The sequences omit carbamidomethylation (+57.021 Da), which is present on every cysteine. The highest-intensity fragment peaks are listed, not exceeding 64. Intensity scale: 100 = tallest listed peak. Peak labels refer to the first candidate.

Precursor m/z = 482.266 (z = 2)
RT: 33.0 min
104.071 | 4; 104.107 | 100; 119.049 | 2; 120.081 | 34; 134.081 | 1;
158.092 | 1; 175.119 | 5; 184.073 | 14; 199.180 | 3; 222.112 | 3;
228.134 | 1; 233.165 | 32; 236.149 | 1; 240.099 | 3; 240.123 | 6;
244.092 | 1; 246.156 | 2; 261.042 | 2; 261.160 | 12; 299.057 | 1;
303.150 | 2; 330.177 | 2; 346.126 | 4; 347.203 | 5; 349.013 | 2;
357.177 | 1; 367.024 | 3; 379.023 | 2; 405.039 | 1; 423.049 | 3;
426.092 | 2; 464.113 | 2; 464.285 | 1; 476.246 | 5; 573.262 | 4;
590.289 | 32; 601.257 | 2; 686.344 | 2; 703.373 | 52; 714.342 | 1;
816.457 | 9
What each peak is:
| m/z | ion |
|---|---|
| 175.119 | y1 |
| 246.156 | y2 |
| 347.203 | y3 |
| 476.246 | y4 |
| 590.289 | y5 |
| 703.373 | y6 |
| 816.457 | y7 |
| 261.160 | b2 |
| 158.092 | y1-NH3 |
| 330.177 | y3-NH3 |
| 573.262 | y5-NH3 |
| 686.344 | y6-NH3 |
| 233.165 | a2 |
| 228.134 | internal IN |
| 244.092 | internal NE |
| 357.177 | internal INE |
| 120.081 | imm(F) |
Sequence: FLINETAR
How sure: 99%
Modified residues: none
Chemical formula: C43H70N12O13
Monoisotopic mass: 962.5185 Da
Share of listed intensity explained: 55%
Bond coverage: 7 of 7
Neutral mass: 962.517 Da
Peptide ends: one end was not made by the enzyme
Order not shown by the fragments: none

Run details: The sample: material: paint reconstruction (mock-up). Digested with trypsin. Fragmentation technique: HCD.